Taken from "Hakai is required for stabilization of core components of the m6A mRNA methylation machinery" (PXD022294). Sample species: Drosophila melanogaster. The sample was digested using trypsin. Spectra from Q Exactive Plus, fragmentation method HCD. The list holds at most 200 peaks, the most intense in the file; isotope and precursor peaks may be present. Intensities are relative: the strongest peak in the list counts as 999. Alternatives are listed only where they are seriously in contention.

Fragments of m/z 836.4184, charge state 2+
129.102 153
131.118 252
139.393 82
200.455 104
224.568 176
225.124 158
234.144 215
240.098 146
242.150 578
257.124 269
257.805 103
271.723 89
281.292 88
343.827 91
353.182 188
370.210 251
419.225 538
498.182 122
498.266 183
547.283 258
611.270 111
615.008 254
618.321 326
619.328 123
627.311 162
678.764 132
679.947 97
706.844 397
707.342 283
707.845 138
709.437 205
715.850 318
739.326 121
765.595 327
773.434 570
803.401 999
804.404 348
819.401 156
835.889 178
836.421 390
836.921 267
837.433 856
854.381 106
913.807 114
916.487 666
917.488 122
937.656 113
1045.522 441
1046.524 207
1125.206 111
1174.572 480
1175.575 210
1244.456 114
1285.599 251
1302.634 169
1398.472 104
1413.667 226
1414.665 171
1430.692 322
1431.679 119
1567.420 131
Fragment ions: y2 = 234.144; y4 = 419.225; y5 = 547.283; y6 = 618.321; y8 = 803.401; y9 = 916.487; y10 = 1045.522; y11 = 1174.572; y12 = 1302.634; y13 = 1430.692; y13++ = 715.850; b2 = 242.150; b3 = 370.210; b4 = 498.266; b5 = 627.311; y1-H2O = 129.102; y12-NH3 = 1285.599; y13-NH3 = 1413.667; y13-H2O++ = 706.844; b2-NH3 = 225.124; b3-NH3 = 353.182; b6-NH3 = 739.326; parent++ = 836.421; internal QQ = 257.124; y6 13C = 619.328; y13-H2O++ 13C = 707.342; y13-H2O++ 13C2 = 707.845; y8 13C = 804.404; parent++ 13C = 836.921; y9 13C = 917.488; y10 13C = 1046.524; y11 13C = 1175.575; y13-NH3 13C = 1414.665
Proposed sequence: LQQQEELGQAQGQSK
Reliability: confident
Explained intensity: 66%
Bond coverage: 10 of 14
Source protein: Hat-trick, isoform D (htk, Q9VWP5)
Position in protein: 2002-2016
Species: Drosophila melanogaster
Observed mass: 1670.822 Da